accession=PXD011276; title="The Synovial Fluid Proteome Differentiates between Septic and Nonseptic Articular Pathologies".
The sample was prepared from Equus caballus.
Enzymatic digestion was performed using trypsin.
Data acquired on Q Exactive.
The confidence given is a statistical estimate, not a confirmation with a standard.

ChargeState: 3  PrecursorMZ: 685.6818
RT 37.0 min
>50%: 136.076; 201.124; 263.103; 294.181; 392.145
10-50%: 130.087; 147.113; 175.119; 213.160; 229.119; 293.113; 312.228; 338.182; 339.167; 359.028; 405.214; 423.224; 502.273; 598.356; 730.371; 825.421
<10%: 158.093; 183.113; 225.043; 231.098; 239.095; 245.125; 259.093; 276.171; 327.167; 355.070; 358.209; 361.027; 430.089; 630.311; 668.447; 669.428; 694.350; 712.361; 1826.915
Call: VEESGVSISWRPPEGQAAR, 60%; else something else, 40%
Neutral mass: 2054.024 Da
Peak assignments: 158.09 (y1-NH3) | 175.12 (y1) | 201.12 (a2) | 229.12 (b2) | 502.27 (y5) | 825.42 (y8) | 1826.92 (y17)